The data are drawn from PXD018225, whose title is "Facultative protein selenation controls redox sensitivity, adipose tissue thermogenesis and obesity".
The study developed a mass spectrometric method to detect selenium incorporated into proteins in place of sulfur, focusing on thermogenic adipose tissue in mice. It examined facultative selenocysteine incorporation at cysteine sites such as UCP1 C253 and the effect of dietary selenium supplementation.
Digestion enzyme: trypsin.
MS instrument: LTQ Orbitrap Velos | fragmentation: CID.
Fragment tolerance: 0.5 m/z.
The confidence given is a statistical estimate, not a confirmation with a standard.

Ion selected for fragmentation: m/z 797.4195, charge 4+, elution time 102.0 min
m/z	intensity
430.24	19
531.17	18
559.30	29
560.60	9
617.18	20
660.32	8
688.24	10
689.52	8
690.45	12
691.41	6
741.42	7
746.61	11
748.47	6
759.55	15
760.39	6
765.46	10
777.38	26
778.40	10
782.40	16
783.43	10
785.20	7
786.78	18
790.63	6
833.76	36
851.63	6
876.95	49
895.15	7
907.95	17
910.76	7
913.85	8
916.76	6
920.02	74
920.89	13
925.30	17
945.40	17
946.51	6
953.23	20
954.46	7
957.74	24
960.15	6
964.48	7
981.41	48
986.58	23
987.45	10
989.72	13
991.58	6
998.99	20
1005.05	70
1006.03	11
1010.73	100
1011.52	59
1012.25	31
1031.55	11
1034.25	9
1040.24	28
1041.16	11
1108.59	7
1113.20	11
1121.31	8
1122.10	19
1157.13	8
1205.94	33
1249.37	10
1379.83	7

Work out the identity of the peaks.
y4 or b2 430.24, y11+++ or a3 531.17, y5 or b3 559.30, y13+++ 617.18, y14+++ 660.32, y6 688.24, b4 690.45, b4 isotope 691.41, b5 777.38, b5 isotope 778.40, y12-H2O++ 851.63, y20+++ or b18+++ 876.95, y21+++ or b19+++ 920.02, y13++ 925.30, b7 945.40, b20+++ 957.74, y8 964.48, b21+++ 981.41, y14++ 989.72, b22+++ 1005.05, b14++ 1034.25, y15++ 1040.24, b8 1108.59, y17++ 1157.13, y18++ 1205.94, y19++ 1249.37

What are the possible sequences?
1. [TMT6plex]-TVEMSPAYTEEELK[TMT6plex]RFEEELAAR, 0.99

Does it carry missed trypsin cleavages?
Missed cleavage count: 2; located after K14 and R15.

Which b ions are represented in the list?
b4, b5, b7, b8, b14, b20, b21 and b22.